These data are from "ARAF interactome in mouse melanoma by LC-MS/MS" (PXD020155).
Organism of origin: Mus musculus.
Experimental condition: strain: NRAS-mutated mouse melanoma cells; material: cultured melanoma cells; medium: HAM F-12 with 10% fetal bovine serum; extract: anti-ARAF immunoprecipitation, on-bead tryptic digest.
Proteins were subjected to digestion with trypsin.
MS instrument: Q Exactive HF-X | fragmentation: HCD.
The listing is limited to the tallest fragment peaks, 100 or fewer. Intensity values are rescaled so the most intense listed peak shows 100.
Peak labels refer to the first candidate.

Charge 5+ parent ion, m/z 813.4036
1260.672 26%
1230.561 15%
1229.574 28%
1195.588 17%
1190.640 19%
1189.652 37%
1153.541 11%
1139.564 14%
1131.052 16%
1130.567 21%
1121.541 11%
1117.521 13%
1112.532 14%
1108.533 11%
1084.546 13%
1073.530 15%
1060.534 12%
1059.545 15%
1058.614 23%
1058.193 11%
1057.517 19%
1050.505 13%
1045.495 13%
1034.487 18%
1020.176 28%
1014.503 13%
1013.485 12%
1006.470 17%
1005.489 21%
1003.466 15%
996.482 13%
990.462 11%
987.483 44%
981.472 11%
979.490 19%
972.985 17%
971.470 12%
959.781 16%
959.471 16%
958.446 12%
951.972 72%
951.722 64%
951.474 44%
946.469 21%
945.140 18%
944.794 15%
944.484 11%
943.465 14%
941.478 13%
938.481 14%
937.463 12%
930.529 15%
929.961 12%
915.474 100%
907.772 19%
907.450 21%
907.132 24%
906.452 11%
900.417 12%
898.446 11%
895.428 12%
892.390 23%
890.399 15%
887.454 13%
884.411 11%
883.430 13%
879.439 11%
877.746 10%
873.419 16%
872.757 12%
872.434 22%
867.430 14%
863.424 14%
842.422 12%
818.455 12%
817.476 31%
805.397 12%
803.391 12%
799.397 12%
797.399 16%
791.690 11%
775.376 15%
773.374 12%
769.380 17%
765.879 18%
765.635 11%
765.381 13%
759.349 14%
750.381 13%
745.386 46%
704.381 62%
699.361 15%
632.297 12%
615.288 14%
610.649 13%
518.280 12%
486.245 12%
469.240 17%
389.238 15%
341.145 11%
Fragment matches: [(915.474, "y(16)(2+)"), (704.381, "y(6)"), (745.386, "internal PENKYL"), (1189.652, "y(10)"), (817.476, "y(7)"), (1020.176, "y(27)(3+)"), (1260.672, "y(11)"), (907.132, "y(24)(3+)"), (892.390, "b(7)"), (1058.614, "y(9)"), (1005.489, "b(8)"), (1130.567, "y(20)(2+)"), (972.985, "y(17)(2+)"), (469.240, "internal PENK"), (389.238, "y(3)"), (944.794, "y(25)(3+)"), (1003.466, "b(17)(2+)"), (863.424, "y(23)(3+)"), (610.649, "y(16)(3+)"), (1117.521, "b(19)(2+)"), (518.280, "y(4)"), (1108.533, "b(19)-H2O(2+)"), (1121.541, "y(20)-H2O(2+)"), (341.145, "internal PEN")]
Ranking: {"MEPENKYLPELMAEKDSLDPSFTHAMQLLSVEIEK": "good"}
Modifications: none
Share of listed intensity explained: 33%
Cleavages seen: 16 of 34
Protein match: KH domain-containing, RNA-binding, signal transduction-associated protein 1 (Khdrbs1, Q60749)
Residues: 97-131
Neutral mass: 4061.982 Da
Order not fixed by the main ion series: M1-Y7, P9-E10, A13-K15, D16-S17, P20-H24, Q27-L28, S30-V31, I33-K35